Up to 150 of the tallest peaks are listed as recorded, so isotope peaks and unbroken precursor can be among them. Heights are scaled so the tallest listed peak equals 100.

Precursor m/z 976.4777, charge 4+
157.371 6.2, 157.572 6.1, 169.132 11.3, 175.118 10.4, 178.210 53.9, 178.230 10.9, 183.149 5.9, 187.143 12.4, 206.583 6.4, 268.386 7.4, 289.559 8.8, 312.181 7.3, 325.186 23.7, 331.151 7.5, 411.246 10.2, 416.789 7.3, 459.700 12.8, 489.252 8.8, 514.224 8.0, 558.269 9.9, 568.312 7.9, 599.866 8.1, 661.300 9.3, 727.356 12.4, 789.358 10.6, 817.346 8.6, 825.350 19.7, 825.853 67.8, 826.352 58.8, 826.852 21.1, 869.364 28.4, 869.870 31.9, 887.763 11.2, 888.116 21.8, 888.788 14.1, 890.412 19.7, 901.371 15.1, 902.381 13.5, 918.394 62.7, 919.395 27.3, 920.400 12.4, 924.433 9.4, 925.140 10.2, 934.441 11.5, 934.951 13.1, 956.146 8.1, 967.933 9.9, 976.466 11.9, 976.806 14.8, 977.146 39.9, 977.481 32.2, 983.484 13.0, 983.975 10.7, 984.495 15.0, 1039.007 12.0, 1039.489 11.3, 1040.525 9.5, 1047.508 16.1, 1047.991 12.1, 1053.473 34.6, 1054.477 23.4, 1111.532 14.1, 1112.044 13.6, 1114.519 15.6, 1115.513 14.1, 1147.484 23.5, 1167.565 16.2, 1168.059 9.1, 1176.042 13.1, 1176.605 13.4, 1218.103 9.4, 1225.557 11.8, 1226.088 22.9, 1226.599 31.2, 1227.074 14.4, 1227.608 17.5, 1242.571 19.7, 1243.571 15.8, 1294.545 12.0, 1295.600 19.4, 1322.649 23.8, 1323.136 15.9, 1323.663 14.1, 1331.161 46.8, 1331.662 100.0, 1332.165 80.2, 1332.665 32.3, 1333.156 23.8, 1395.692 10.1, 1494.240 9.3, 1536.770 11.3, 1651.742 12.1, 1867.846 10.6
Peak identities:
  175.12 y(1) +R
  312.18 y(2) +H
  411.25 y(3) +V
  727.36 y(6) +NSD
  890.41 y(7) +Y
  1053.47 y(8) +Y
  1295.60 y(9) +K(gg)
  1536.77 y(11) +QL
  983.48 y(15)²⁺
  1047.51 y(16)²⁺ +Q
  1111.53 y(17)²⁺ +Q
  1226.09 y(19)²⁺ +TQ
  1331.16 y(21)²⁺ +PL
  887.76 y(21)³⁺
  514.22 b(5)
  661.30 b(6) +F
  789.36 b(7) +Q
  918.39 b(8) +E
  1114.52 b(10) +PV
  1242.57 b(11) +Q
  1039.01 y(16)-NH3²⁺
  1322.65 y(21)-NH3²⁺
  901.37 b(8)-NH3
  1225.56 b(11)-NH3
  325.19 internal PVQ
  568.31 internal PLTQQ
  902.38 b(8)-NH3 iso1
  919.40 b(8) iso1
  920.40 b(8) iso2
  1054.48 y(8) iso1
  1115.51 b(10) iso1
  1226.60 y(19)²⁺ iso1
  1243.57 b(11) iso1
  1331.66 y(21)²⁺ iso1
  1332.17 y(21)²⁺ iso2
  1332.67 y(21)²⁺ iso3
Possible peptides: {"NPSTNFQEPVQPLTQQQVAQMQLK(gg)YYNSDVHR": "99%"}
Modified residues: a diglycine remnant of ubiquitin on K24
Formula: C169H260N50O55S
Theoretical neutral mass: 3901.8806 Da
Precursor mass error: +0.3 ppm
Backbone bonds with an ion: 18 of 31
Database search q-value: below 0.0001
From protein: Spermidine synthase (SRM, P19623)
Neutral mass: 3901.882 Da
Order not shown by the fragments: N1-N5, P9-V10, P12-L13, T14-Q15, V18-M21, Q22-L23, N27-D29

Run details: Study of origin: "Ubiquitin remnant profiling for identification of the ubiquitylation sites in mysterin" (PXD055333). The biological material was derived from Homo sapiens. Experimental condition: strain: HEK293T; material: cells; genotype: mysterin RING finger and ATPase mutant (H4014N/K2426A/K2775A) overexpression; extract: K-ε-GG ubiquitin remnant peptide enrichment. Enzyme used for proteolysis: trypsin. Instrument = Orbitrap Fusion Lumos; fragmentation = HCD.